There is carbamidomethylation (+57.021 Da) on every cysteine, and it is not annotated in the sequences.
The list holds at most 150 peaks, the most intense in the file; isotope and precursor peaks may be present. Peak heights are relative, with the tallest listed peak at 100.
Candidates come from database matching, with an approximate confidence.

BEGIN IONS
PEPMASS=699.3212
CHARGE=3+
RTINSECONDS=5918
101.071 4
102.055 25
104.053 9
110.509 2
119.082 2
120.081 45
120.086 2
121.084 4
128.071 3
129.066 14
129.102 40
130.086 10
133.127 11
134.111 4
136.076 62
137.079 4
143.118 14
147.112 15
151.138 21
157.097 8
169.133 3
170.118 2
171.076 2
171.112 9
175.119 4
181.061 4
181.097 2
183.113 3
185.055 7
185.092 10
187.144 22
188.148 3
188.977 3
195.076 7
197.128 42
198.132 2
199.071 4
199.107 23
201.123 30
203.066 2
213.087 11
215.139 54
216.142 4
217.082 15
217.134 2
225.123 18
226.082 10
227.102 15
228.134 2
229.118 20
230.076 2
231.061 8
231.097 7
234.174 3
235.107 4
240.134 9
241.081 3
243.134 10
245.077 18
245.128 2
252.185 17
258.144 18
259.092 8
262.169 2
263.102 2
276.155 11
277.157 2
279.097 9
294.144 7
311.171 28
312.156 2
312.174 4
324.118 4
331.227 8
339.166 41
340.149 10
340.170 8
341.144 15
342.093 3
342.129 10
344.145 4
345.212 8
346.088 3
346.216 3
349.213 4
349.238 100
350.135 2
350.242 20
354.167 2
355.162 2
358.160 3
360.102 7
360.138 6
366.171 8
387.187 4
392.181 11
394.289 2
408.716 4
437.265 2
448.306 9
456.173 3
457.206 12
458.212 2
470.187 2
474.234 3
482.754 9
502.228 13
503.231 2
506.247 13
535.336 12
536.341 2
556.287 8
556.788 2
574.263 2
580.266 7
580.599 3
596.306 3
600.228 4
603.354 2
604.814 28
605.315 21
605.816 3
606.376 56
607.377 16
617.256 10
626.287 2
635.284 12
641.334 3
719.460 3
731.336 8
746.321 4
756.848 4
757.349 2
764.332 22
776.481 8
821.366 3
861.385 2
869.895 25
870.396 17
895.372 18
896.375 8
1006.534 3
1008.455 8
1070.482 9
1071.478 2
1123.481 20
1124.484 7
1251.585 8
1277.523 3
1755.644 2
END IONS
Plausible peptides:
  EIDPENFKDIMEETEEK | 90%
Modifications: none
Formula: C89H138N20O36S
Matched intensity: 33%
Backbone bonds with an ion: 13 of 16
From protein: Small subunit processome component 20 homolog (UTP20, O75691)
Residues: 2413-2429
Neutral mass: 2094.942 Da
Order not shown by the fragments: E1-I2, N6-F7, T14-E15
Ion assignments:
- 215.139: a2
- 120.081: imm(F)
- 129.102: y1-H2O
- 102.055: a1
- 869.895: y14 2+
- 764.332: y6
- 1123.481: y9
- 225.123: b2-H2O
- 895.372: y7
- 258.144: y2-H2O
- 870.396: y14 2+ M+1
- 147.112: y1
- 341.144: int(PEN)
- 506.247: y4
- 635.284: y5
- 276.155: y2
- 340.149: b3-H2O
- 243.134: b2
- 130.086: y1-NH3
- 342.129: int(DPE)
- 1070.482: b9-H2O
- 104.053: imm(M)
- 731.336: b12 2+
- 1251.585: y10
- 896.375: y7 M+1
- 1008.455: y8
- 1124.484: y9 M+1
- 580.266: y14 3+
- 360.138: int(EET)
- 121.084: imm(F) M+1
- 324.118: int(DPE-H2O)
- 756.848: y12 2+
- 387.187: y3-H2O
- 746.321: y6-H2O
- 216.142: a2 M+1
- 456.173: int(DPEN)
- 358.160: b3
- 580.599: y14 3+ M+1
- 821.366: y13 2+
- 626.287: y10 2+
- 757.349: y12 2+ M+1
- 1071.478: b9-H2O M+1
- 861.385: y14-NH3 2+
- 277.157: y2 M+1

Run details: Taxonomy: Homo sapiens. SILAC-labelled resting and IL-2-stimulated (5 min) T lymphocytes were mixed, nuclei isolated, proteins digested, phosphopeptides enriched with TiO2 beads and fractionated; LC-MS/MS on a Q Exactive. Sample details: material: T lymphocyte nuclei; extract: TiO2 phosphopeptide enrichment; silac mix: resting vs IL-2 stimulated 5 min. enzyme=trypsin. How were the ions fragmented? By HCD.